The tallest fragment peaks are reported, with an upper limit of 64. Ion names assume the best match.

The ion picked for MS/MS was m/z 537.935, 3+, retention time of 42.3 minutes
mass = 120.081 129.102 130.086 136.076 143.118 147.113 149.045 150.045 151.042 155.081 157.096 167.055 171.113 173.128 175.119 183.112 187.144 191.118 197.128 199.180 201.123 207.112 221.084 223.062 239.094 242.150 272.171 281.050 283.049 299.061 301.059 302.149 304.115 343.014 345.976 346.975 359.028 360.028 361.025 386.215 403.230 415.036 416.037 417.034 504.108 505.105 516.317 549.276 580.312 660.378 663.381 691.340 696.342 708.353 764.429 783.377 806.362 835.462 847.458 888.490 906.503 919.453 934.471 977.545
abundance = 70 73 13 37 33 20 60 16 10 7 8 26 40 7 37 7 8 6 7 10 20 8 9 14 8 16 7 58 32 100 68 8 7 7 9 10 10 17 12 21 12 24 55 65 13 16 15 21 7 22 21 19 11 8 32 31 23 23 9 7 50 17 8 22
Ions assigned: 120.081 -> imm F, 136.076 -> imm Y, 175.119 -> y1, 783.377 -> y6, 549.276 -> y4, 386.215 -> y3, 696.342 -> y5, 272.171 -> y2
Potential peptides:
* NDGKPGFISFYNPR 90%
Modified residues: none
Formula: C74H106N20O21
Cleavages seen: 6 of 13
Order taken from the database: N1-I8
Further peaks fit a co-eluting peptide: VAAATFIIDR (2+, m/z 538.81): 171.113 -> b2, 242.150 -> b3, 403.230 -> y3, 663.381 -> y5, 764.429 -> y6, 835.462 -> y7, 906.503 -> y8, 977.545 -> y9

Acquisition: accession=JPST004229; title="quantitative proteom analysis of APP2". The sample was obtained from Arabidopsis thaliana. The proteins underwent trypsin digestion. Acquisition: HCD on Orbitrap Exploris 480.